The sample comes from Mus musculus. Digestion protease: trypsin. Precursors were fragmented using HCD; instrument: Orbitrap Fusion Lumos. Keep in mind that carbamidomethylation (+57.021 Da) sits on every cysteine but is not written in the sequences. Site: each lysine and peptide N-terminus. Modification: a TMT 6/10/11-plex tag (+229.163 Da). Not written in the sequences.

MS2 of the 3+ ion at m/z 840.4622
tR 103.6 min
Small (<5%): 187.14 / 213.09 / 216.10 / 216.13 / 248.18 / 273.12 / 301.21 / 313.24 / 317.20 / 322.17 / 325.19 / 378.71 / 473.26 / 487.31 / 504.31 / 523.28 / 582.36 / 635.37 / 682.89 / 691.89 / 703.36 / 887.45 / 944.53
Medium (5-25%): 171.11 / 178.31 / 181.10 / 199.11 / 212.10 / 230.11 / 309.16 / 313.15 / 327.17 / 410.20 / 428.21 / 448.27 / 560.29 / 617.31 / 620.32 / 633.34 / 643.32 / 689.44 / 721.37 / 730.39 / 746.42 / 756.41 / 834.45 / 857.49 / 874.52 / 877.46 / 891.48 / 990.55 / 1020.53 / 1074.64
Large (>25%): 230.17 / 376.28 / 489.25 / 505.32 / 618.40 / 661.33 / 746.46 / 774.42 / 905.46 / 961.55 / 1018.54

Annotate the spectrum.
376.28 is y1; 505.32 is y2; 618.40 is y3; 689.44 is y4; 746.46 is y5; 874.52 is y6; 961.55 is y7; 1074.64 is y8; 317.20 is b1; 489.25 is b3; 560.29 is b4; 661.33 is b5; 774.42 is b6; 905.46 is b7; 1018.54 is b8; 487.31 is y2-H2O; 857.49 is y6-NH3; 944.53 is y7-NH3; 643.32 is b5-H2O; 756.41 is b6-H2O; 887.45 is b7-H2O; 633.34 is a5; 746.42 is a6; 877.46 is a7; 990.55 is a8; 834.45 is precursor-H2O+++; 171.11 is internal PT-CO; 181.10 is internal PT-H2O; 199.11 is internal PT; 212.10 is internal TQ-H2O; 216.10 is internal SQ; 230.11 is internal TQ; 273.12 is internal SQG; 309.16 is internal PTQ-H2O; 327.17 is internal PTQ; 428.21 is internal PTQT; 230.17 is cleaved tag

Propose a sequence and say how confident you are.
SGDATLMLPTQTISQGAIEK, probability 0.99

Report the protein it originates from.
Carbamoyl-phosphate synthase [ammonia], mitochondrial (Cps1, Q8C196), residues 1203 to 1222.

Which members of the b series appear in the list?
b1, b3, b4, b5, b6, b7 and b8.

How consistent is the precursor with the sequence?
The computed m/z is 840.4646; the error is therefore -2.8 ppm.

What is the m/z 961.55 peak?
The peak at m/z 961.55 belongs to y7, i.e. the last 7 residues (SQGAIEK), charge 1+.